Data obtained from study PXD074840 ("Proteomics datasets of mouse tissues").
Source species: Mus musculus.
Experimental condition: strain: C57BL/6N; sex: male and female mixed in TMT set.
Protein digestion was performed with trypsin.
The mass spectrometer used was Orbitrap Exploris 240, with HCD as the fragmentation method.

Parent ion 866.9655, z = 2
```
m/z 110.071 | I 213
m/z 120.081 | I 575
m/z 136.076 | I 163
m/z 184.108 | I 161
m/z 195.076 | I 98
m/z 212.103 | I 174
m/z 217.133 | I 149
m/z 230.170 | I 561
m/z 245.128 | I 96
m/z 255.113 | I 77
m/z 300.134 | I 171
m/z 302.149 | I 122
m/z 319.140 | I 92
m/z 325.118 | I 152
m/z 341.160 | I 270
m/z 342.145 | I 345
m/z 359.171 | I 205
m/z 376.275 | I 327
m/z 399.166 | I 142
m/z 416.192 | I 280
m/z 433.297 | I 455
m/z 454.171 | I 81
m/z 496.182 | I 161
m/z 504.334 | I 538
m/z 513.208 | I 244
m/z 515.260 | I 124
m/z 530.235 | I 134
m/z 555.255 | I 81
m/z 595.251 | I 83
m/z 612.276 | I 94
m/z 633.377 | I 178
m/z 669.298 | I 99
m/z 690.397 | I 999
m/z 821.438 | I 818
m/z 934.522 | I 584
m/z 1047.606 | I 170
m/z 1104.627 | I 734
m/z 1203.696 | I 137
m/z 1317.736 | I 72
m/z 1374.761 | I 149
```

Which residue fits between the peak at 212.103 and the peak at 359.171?
Subtraction gives 147.068, which matches the residue mass of phenylalanine (F) (147.068).

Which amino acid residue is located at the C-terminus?
Lysine, written K.

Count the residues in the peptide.
Length: 15 residues.

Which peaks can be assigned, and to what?
imm. F (120.08), a2 (184.11), b2-NH3 (195.08), b2 (212.10), int. PF-CO (217.13), whole tag (230.17), int. PF (245.13), int. PFG (302.15), int. FGN (319.14), b3-H2O (341.16), b3-NH3 (342.15), b3 (359.17), y1 (376.28), b4-NH3 (399.17), b4 (416.19), y2 (433.30), y3 (504.33), b5-NH3 (513.21), int. PFGNV (515.26), b5 (530.24), b6-NH3 (612.28), y4 (633.38), b7-NH3 (669.30), y5 (690.40), y6 (821.44), y7 (934.52), y8 (1047.61), y9 (1104.63), y10 (1203.70), y11 (1317.74), y12 (1374.76)

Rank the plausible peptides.
NPFGNVGLLMGEAGK(tmt), 0.99

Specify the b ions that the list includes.
b2, b3, b4 and b5.